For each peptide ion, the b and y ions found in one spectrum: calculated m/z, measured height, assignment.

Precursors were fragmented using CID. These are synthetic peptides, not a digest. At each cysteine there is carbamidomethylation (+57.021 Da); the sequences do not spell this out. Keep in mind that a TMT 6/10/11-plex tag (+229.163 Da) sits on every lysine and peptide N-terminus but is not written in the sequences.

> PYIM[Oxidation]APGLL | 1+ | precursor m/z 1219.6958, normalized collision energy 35
• 399.26/1 <y4>
• 490.29/23 <b2>
• 603.37/55 <b3>
• 730.42/1 <y7>
• 750.41/55 <b4>
• 821.44/100 <b5>
• 893.48/2 <y8>
• 918.50/3 <b6>
• 975.52/21 <b7>
• 1088.60/84 <b8>

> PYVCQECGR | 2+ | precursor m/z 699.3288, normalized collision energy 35
• 232.14/3 <y2>
• 327.22/2 <b1>
• 392.17/62 <y3>
• 490.29/50 <b2>
• 521.21/9 <y4>
• 536.22/2 <y8++>
• 589.35/81 <b3>
• 649.27/15 <y5>
• 749.39/36 <b4>
• 809.30/72 <y6>
• 877.44/35 <b5>
• 908.37/41 <y7>
• 1006.49/100 <b6>
• 1071.43/29 <y8>
• 1166.52/22 <b7>
• 1223.54/23 <b8>

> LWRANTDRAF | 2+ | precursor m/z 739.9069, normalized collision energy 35
• 343.25/8 <b1>
• 393.22/60 <y3>
• 475.74/1 <y8++>
• 486.28/2 <b6++>
• 508.25/4 <y4>
• 529.33/4 <b2>
• 543.80/26 <b7++>
• 568.78/3 <y9++>
• 609.30/3 <y5>
• 621.85/55 <b8++>
• 657.37/69 <b9++>
• 685.43/9 <b3>
• 723.34/13 <y6>
• 756.47/2 <b4>
• 794.38/13 <y7>
• 870.51/4 <b5>
• 971.56/2 <b6>
• 1086.59/100 <b7>
• 1136.56/2 <y9>

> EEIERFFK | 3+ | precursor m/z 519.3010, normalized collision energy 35
• 188.64/3 <y1++>
• 262.18/4 <y2++>
• 335.71/3 <y3++>
• 359.21/19 <b1>
• 376.28/64 <y1>
• 413.76/89 <y4++>
• 443.75/100 <b5++>
• 478.28/5 <y5++>
• 488.26/73 <b2>
• 523.34/22 <y2>
• 534.82/69 <y6++>
• 590.81/16 <b7++>
• 599.35/93 <y7++>
• 601.34/54 <b3>
• 670.41/78 <y3>
• 730.38/53 <b4>
• 826.51/3 <y4>

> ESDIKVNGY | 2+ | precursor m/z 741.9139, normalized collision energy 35
• 359.21/12 <b1>
• 446.24/6 <b2>
• 516.31/43 <b5++>
• 561.27/100 <b3>
• 562.81/14 <y8++>
• 565.84/36 <b6++>
• 622.87/50 <b7++>
• 651.38/28 <b8++>
• 674.36/9 <b4>
• 809.47/14 <y5>
• 922.56/78 <y6>
• 1031.61/5 <b5>
• 1037.58/6 <y7>
• 1124.61/21 <y8>
• 1130.68/3 <b6>